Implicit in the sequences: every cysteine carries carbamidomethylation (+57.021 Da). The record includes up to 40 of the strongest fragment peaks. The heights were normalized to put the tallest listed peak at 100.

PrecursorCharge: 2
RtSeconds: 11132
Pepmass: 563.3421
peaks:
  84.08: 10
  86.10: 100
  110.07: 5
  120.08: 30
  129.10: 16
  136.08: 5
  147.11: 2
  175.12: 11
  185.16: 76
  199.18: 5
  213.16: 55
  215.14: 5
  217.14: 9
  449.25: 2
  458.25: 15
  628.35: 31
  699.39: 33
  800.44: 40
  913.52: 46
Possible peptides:
1. LVLTAGLPWR | very strong
Modified residues: none; Calculated mass: 1124.6706 Da; Taxon: Pseudomonas putida; Neutral mass: 1124.670 Da; Stretches of unproven order: L1-V2, G6-L7, P8-W9
Labelled peaks: immonium L/I 86.10, y1 175.12, a2 185.16, b2 213.16, internal-LT 215.14, y3 458.25, y5 628.35, y6 699.39, y7 800.44, y8 913.52

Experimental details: organism=Pseudomonas putida KT2440. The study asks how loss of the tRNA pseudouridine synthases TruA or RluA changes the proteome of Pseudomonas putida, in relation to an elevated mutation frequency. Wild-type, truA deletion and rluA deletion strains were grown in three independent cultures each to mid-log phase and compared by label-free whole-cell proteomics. Recorded for this sample: strain: PaW85 (KT2440 isogenic); material: whole cells; genotype: wild type; medium: M9 glucose + casamino acids; time: mid-log phase. Protease used: trypsin. Measured on LTQ Orbitrap XL.